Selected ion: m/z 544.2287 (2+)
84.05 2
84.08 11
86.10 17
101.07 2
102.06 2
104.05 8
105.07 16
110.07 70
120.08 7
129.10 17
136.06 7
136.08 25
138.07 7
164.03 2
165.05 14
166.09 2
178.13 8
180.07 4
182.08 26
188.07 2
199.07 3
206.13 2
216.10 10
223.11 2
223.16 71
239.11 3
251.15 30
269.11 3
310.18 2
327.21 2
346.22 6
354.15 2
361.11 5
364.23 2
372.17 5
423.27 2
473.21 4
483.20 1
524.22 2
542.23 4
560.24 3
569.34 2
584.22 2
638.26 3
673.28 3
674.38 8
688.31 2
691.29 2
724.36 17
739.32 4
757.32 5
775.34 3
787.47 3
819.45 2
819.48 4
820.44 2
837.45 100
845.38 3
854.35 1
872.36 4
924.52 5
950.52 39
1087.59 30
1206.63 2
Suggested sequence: SQSFHTSMY
Confidence in the match: very high
Competing matches: none
Mods: none
Mass error: -1.1 ppm
Bond coverage: 5 of 8
Marked peaks: imm. Q-NH3 (84.05), imm. Q (101.07), imm. M (104.05), imm. H (110.07), imm. F (120.08), imm. Y (136.08), y1 (182.08), b2-NH3 (199.07), b2 (216.10), SFH-H2O internal (354.15), SFH internal (372.17), SFHT internal (473.21), y5 (638.26), b6 (688.31), b7-H2O (757.32), b7 (775.34), y7-H2O (854.35), y7 (872.36)

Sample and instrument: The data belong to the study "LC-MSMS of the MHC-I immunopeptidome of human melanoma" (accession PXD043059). Organism(s): Homo sapiens. Conditions of this sample: extract: MHC class I immunoprecipitated peptides. No protease was added before measurement. For these measurements the instrument was orbitrap.